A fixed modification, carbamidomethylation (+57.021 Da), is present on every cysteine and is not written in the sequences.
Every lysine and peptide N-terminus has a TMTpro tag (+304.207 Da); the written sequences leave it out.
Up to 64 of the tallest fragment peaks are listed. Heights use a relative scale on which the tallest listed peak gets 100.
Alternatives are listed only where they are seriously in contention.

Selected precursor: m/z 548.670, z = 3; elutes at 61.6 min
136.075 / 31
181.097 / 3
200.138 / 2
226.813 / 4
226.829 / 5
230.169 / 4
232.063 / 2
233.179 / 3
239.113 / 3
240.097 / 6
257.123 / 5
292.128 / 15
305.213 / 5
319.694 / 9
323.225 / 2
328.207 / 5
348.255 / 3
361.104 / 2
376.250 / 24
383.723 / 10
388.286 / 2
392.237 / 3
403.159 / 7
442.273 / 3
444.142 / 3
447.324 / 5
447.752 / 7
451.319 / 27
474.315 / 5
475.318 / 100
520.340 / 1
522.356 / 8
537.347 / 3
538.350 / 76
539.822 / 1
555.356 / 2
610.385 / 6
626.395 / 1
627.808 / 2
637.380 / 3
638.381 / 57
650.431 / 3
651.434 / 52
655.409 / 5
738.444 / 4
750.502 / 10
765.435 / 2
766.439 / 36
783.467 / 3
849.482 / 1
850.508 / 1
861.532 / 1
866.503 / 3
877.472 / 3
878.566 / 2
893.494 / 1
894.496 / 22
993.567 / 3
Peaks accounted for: Y immonium at 136.075, internal QQ at 257.123, internal YQ at 292.128, whole tag at 305.213, a1 at 348.255, b1 at 376.250, a2 at 447.324, y1 at 451.319, b2 at 475.318, y2-H2O at 520.340, y2 at 538.350, a3 at 610.385, b3 at 638.381, y3 at 651.434, a4 at 738.444, y4 at 750.502, b4 at 766.439, y5-NH3 at 861.532, a5 at 866.503, b5-NH3 at 877.472, y5 at 878.566, b5 at 894.496, b6 at 993.567
Shortlist:
1. AVYQQVISK (99%)
PTMs: only the fixed ones; Molecular formula: C63[13C]14H128N14[15N]4O20; Calculated mass: 1642.9903 Da; Cleavages seen: 8 of 8

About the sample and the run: Digested with trypsin. MS used: Orbitrap Fusion Lumos.